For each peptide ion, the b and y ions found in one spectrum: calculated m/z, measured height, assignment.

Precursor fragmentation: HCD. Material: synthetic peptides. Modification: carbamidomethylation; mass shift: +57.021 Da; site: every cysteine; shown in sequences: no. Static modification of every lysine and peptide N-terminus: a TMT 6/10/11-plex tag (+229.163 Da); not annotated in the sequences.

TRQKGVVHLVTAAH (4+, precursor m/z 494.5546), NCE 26
156.077=1.00 [y1] | 227.114=0.08 [y2] | 298.151=0.03 [y3] | 374.709=0.03 [y7++] | 399.199=0.11 [y4] | 409.936=0.06 [b7+++] | 455.622=0.56 [b8+++] | 493.317=0.64 [b9+++] | 498.267=0.13 [y5] | 526.340=0.42 [b10+++] |
560.022=0.23 [b11+++] | 564.866=0.04 [b6++] | 583.701=0.58 [b12+++] | 607.381=0.88 [b13+++] | 611.351=0.07 [y6] | 614.401=0.08 [b7++] | 682.930=0.15 [b8++] | 739.472=0.04 [b9++]

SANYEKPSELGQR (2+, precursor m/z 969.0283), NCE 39
175.119=0.77 [y1] | 303.178=0.10 [y2] | 317.202=0.60 [b1] | 360.199=0.26 [y3] | 388.239=0.44 [b2] | 473.283=0.95 [y4] | 502.282=0.71 [b3] | 572.338=0.40 [y8++] | 576.327=0.26 [b6++] | 602.326=0.11 [y5] |
636.859=0.07 [y9++] | 665.346=0.33 [b4] | 668.369=0.06 [b8++] | 689.358=0.10 [y6] | 718.391=0.13 [y10++] | 732.890=0.38 [b9++] | 775.412=0.17 [y11++] | 786.410=1.00 [y7] | 789.432=0.20 [b10++] | 794.388=0.57 [b5] |
810.931=0.17 [y12++] | 817.943=0.09 [b11++] | 881.972=0.25 [b12++] | 1143.668=0.43 [y8] | 1151.646=0.30 [b6] | 1272.711=0.12 [y9] | 1435.774=0.09 [y10] | 1464.773=0.10 [b9] | 1549.817=0.07 [y11]

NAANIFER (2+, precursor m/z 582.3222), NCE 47
175.119=0.69 [y1] | 304.162=0.07 [y2] | 344.213=0.28 [b1] | 375.201=0.03 [y6++] | 415.250=0.38 [b2] | 451.230=0.06 [y3] | 486.287=0.47 [b3] | 564.314=0.06 [y4] | 600.330=1.00 [b4] | 678.357=0.03 [y5] |
713.414=0.12 [b5] | 749.394=0.06 [y6] | 820.431=0.05 [y7]

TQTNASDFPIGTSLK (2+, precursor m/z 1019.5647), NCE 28
331.218=0.13 [b1] | 376.276=0.33 [y1] | 459.276=0.14 [b2] | 489.360=0.12 [y2] | 546.337=0.01 [y8++] | 560.324=0.10 [b3] | 576.392=0.16 [y3] | 674.367=0.13 [b4] | 677.440=0.08 [y4] | 734.461=0.29 [y5] |
745.404=0.14 [b5] | 832.436=0.10 [b6] | 847.545=0.04 [y6] | 944.598=0.51 [y7] | 947.463=1.00 [b7] | 1091.666=0.69 [y8] | 1094.532=0.40 [b8] | 1191.584=0.02 [b9] | 1206.693=0.07 [y9] | 1293.725=0.11 [y10] |
1304.668=0.13 [b10] | 1361.690=0.03 [b11] | 1364.762=0.08 [y11] | 1462.738=0.05 [b12] | 1478.805=0.05 [y12] | 1549.770=0.02 [b13] | 1579.853=0.06 [y13] | 1707.911=0.02 [y14]